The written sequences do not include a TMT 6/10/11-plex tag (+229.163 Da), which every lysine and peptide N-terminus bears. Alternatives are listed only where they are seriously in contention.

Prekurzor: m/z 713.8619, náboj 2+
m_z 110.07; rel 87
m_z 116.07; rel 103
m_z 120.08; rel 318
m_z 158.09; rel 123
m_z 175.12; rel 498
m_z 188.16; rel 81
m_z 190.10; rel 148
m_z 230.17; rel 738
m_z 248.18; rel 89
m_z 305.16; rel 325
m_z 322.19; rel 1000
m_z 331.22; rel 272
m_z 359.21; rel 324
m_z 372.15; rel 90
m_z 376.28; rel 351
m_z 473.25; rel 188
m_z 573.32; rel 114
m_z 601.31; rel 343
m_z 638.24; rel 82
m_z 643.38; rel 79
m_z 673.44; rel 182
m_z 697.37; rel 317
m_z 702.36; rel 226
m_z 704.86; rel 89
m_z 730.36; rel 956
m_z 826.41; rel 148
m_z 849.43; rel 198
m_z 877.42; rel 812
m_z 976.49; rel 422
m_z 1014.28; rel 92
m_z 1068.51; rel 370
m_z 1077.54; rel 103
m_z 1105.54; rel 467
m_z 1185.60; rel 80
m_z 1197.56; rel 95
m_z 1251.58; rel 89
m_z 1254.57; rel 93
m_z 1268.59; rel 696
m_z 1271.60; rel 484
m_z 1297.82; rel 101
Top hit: ENQEFVEFR - very strong
Modifications: only the fixed ones | Calculated mass: 1425.7091 Da | Precursor error: +0.1 ppm | Share of listed intensity explained: 74% | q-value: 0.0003 | From protein: Nipsnap homolog 2 (NIPSNAP2, A0A8P0TDN5) | Position in protein: 219-227 | Residues the ladder does not order: none
Explained peaks: 175.12 -> y1 +R | 322.19 -> y2 +F | 697.37 -> y5 +FVE | 826.41 -> y6 +E | 1068.51 -> y8 +NQ | 359.21 -> b1 +E | 473.25 -> b2 +N | 601.31 -> b3 +Q | 730.36 -> b4 +E | 877.42 -> b5 +F | 976.49 -> b6 +V | 1105.54 -> b7 +E | 158.09 -> y1-NH3 | 305.16 -> y2-NH3 | 331.22 -> a1 | 573.32 -> a3 | 702.36 -> a4 | 849.43 -> a5 | 1077.54 -> a7 | 704.86 -> p-H2O++ | 372.15 -> int. NQE | 120.08 -> F immonium | 230.17 -> cleaved tag

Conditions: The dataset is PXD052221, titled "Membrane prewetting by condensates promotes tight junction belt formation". Sampled organism(s): Canis lupus familiaris. The sample: strain: MDCK-II. Protease for the digest: trypsin. MS instrument: Orbitrap Fusion Lumos.